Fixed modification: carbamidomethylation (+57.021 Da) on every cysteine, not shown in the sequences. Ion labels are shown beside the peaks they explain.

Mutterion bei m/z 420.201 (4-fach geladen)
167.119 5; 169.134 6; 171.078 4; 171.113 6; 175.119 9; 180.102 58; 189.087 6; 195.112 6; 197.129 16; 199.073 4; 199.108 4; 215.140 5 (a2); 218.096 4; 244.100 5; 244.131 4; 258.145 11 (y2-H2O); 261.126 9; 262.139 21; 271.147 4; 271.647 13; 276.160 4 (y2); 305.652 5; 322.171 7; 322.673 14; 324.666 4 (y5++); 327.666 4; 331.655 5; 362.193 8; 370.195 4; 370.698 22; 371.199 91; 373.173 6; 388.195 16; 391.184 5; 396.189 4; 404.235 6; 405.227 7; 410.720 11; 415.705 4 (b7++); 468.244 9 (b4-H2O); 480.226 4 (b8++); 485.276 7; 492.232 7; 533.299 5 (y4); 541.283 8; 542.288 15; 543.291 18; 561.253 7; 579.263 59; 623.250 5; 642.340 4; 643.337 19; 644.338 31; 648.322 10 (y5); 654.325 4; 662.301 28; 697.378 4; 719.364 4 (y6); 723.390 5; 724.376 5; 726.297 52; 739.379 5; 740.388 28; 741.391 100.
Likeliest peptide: EIKDQSEEAN[Deamidated]EKEK - uncertain
Precursor neutral mass: 1676.775 Da

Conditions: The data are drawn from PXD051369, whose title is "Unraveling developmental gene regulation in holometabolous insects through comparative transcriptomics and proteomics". The material is from Bombyx mori. Sample conditions: material: whole animal; time: egg, freshly laid (white); stage: egg. Enzyme: trypsin. Spectra were acquired by HCD fragmentation; the instrument was Orbitrap Exploris 480.